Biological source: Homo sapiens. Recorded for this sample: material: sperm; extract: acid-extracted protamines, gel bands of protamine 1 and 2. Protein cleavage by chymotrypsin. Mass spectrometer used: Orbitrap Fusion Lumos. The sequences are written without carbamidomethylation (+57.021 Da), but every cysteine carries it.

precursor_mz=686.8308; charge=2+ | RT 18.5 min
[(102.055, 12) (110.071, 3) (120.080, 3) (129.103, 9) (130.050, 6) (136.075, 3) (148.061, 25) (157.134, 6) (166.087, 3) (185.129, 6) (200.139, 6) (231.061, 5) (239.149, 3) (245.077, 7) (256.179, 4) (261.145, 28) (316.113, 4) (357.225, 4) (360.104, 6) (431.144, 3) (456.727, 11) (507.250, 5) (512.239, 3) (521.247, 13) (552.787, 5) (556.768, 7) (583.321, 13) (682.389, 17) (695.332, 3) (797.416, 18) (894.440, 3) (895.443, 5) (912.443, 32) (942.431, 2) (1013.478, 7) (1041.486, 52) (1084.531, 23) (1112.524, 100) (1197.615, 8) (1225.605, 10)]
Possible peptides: {"VRTPEVDDEALE": "firm, 99%"}
PTMs: none; Formula: C57H93N15O24; Theoretical neutral mass: 1371.6518 Da; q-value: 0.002; Taxon: Bos taurus; Cleavage: one end was not made by the enzyme; Residues whose order the peaks leave open: V1-R2, P4-E5
Interpreted peaks:
148.061,y1
261.145,y2
256.179,b2
357.225,b3
583.321,b5
682.389,b6
797.416,b7
912.443,b8
456.727,b8^2
1041.486,b9
521.247,b9^2
1112.524,b10
556.768,b10^2
1225.605,b11
130.050,y1-H2O
239.149,b2-NH3
894.440,b8-H2O
512.239,b9-H2O^2
1084.531,a10
1197.615,a11
157.134,internal AL-CO
185.129,internal AL
231.061,internal DD
245.077,internal DE
316.113,internal DEA
360.104,internal DDE
431.144,internal DDEA
102.055,imm(E)